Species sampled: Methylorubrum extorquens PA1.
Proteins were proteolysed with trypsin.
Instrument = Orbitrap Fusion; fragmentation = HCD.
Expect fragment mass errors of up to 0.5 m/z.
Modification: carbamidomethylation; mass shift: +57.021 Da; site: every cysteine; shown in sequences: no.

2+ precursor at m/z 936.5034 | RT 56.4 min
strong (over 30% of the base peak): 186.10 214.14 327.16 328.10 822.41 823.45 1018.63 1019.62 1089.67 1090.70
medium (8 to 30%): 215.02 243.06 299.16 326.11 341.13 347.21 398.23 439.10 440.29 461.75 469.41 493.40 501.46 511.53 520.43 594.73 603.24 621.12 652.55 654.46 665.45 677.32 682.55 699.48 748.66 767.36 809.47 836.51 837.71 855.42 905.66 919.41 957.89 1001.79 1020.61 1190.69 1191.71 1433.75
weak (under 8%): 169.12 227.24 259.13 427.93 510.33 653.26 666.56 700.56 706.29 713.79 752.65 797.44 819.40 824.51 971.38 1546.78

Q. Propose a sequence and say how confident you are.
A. NVLINQTAPVPAGSYTAR
How sure: 99%
Also possible: none close

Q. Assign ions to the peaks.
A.
- 327.16: b(3)
- 1018.63: y(10)
- 822.41: y(8)
- 214.14: b(2)
- 823.45: y(8) isotope
- 1089.67: y(11)
- 186.10: a(2)
- 654.46: y(6) or a(6)
- 1190.69: y(12)
- 440.29: b(4)
- 682.55: b(6)
- 1191.71: y(12) isotope
- 836.51: b(8)-H2O
- 347.21: y(3)
- 299.16: a(3)
- 665.45: b(6)-NH3
- 510.33: y(4)